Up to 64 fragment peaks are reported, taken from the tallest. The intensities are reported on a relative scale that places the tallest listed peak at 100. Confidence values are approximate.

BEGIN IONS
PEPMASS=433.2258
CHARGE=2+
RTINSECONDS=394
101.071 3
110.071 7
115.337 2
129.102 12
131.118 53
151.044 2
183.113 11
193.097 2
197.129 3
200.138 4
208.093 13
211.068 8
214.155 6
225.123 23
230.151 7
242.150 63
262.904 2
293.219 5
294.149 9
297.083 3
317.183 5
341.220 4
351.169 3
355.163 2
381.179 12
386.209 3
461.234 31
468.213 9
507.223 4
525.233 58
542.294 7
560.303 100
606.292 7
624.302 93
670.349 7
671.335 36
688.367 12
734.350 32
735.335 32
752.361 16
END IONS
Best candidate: IQVGSSM[+15.9949]K [near certain, 99%]
Modified residues: oxidation on M7
Monoisotopic mass: 864.4375 Da
Precursor mass error: -0.5 ppm
Fragment ions:
560.303 → y6-CH4SO
624.302 → y6
242.150 → b2
525.233 → y5
734.350 → y7-H2O
735.335 → y7-NH3
461.234 → y5-CH4SO
225.123 → b2-NH3
752.361 → y7
688.367 → y7-CH4SO
129.102 → y1-H2O
381.179 → y3
294.149 → y2
468.213 → y4
606.292 → y6-H2O
230.151 → y2-CH4SO
214.155 → a2
317.183 → y3-CH4SO
507.223 → y5-H2O
341.220 → b3
101.071 → immonium Q

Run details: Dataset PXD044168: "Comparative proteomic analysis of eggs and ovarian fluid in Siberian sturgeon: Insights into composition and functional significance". Taxonomy: Acipenser baerii. Comparative proteomic study of eggs and ovarian fluid collected from the same five hormonally stimulated Siberian sturgeon females in the spawning season. The aim was to characterise the protein composition of both materials and identify differentially abundant proteins and their functions. The proteins were cleaved with trypsin. Instrument | Orbitrap Exploris 480.